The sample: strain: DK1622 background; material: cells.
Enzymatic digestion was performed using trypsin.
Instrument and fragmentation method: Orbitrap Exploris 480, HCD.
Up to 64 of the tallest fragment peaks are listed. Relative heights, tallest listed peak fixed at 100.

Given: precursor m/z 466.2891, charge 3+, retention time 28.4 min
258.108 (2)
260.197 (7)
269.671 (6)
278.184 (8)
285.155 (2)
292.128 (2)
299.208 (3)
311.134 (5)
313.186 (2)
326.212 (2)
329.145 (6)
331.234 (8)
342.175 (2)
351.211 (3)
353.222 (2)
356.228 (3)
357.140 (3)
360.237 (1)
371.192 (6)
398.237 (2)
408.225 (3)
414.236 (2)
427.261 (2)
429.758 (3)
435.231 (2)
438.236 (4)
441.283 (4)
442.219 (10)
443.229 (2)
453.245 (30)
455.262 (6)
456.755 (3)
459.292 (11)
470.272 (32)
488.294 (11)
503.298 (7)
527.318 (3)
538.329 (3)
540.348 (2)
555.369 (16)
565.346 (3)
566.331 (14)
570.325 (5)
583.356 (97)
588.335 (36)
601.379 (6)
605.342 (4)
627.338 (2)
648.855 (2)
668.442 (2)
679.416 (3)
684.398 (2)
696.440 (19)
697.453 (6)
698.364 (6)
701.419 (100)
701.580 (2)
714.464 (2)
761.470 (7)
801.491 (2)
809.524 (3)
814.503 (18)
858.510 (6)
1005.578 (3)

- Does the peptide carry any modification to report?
  No, nothing to report.

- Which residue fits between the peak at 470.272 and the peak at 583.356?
  The interval measures 113.084 and matches leucine or isoleucine (L/I), residue mass 113.084.

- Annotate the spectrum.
  int. EQ at 258.108 | y2+ at 260.197 | int. LGN at 285.155 | b3+ at 299.208 | int. EQA-H2O at 311.134 | int. QAL at 313.186 | int. EQA at 329.145 | y3+ at 331.234 | int. GLGN at 342.175 | y6++ at 351.211 | b4+ at 356.228 | int. LEQ at 371.192 | int. LGNI at 398.237 | y4-H2O+ at 441.283 | b5-NH3+ at 453.245 | y4+ at 459.292 | b5+ at 470.272 | b6-H2O+ at 565.346 | b6-NH3+ at 566.331 | y5-H2O+ at 570.325 | b6+ at 583.356 | y5+ at 588.335 | a7+ at 668.442 | b7-NH3+ at 679.416 | y6-NH3+ at 684.398 | b7+ at 696.440 | y6+ at 701.419 | b8+ at 809.524 | y7+ at 814.503

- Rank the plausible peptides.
  KGLGNILLEQALK (99%)

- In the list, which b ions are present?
  b3, b4, b5, b6, b7 and b8.

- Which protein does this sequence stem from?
  Acetyltransferase, GNAT family (MXAN_6704, Q1CXQ2), residues 114 to 126.

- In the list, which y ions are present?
  y2, y3, y4, y5, y6 and y7.